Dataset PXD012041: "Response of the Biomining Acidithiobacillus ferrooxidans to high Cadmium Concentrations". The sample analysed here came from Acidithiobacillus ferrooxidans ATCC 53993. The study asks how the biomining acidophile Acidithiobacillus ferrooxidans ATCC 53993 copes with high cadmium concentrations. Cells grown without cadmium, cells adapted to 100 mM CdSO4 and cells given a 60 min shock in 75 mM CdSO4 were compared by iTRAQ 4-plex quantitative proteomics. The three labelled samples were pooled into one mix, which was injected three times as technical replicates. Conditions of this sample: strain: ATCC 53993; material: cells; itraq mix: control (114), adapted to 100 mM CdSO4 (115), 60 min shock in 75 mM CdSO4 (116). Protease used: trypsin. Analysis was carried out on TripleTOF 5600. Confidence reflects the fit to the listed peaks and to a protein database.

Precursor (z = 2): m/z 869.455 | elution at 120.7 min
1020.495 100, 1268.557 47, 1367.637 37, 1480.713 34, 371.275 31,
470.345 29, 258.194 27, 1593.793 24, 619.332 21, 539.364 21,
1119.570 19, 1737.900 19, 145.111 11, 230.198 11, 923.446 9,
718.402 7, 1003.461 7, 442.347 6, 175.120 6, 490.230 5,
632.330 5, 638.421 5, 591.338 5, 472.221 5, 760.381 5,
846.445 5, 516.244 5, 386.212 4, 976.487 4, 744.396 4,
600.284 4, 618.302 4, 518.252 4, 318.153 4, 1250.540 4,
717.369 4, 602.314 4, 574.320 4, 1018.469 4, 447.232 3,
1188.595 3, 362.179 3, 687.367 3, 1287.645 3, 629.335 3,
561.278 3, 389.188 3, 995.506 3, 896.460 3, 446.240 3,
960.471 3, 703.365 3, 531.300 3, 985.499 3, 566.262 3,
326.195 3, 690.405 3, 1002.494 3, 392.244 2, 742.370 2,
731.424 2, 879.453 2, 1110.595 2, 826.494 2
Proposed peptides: {"(itraq4)-IIVC(mmts)VPYGATQVER": "99%"}
Modifications: an iTRAQ 4-plex tag on the N-terminus and methylthio (MMTS) blocking on C4
Molecular formula: C74[13C]3H128N19[15N]O21S2
From protein: Cell shape-determining protein MreB (mreB, A0A2W1KDQ0)
Protein's organism: Acidithiobacillus ferrooxidans
Peak assignments:
1020.495 100 y9, 1268.557 47 y11, 1367.637 37 y12, 1480.713 34 y13, 371.275 31 b2,
470.345 29 b3, 258.194 27 b1, 1593.793 24 ?, 619.332 21 b4, 539.364 21 ?,
1119.570 19 y10, 1737.900 19 prec, 145.111 11 ?, 230.198 11 a1, 923.446 9 y8,
718.402 7 b5, 1003.461 7 y9-NH3, 442.347 6 a3, 175.120 6 y1, 490.230 5 ?,
632.330 5 y5, 638.421 5 ?, 591.338 5 a4, 472.221 5 ?, 760.381 5 y7,
846.445 5 ?, 516.244 5 ?, 386.212 4 ?, 976.487 4 ?, 744.396 4 ?,
600.284 4 ?, 618.302 4 ?, 518.252 4 ?, 318.153 4 ?, 1250.540 4 y11-H2O,
717.369 4 ?, 602.314 4 ?, 574.320 4 ?, 1018.469 4 ?, 447.232 3 ?,
1188.595 3 ?, 362.179 3 ?, 687.367 3 ?, 1287.645 3 ?, 629.335 3 ?,
561.278 3 ?, 389.188 3 ?, 995.506 3 ?, 896.460 3 ?, 446.240 3 ?,
960.471 3 ?, 703.365 3 y6, 531.300 3 ?, 985.499 3 ?, 566.262 3 ?,
326.195 3 ?, 690.405 3 a5, 1002.494 3 y9-H2O, 392.244 2 ?, 742.370 2 y7-H2O,
731.424 2 ?, 879.453 2 ?, 1110.595 2 ?, 826.494 2 ?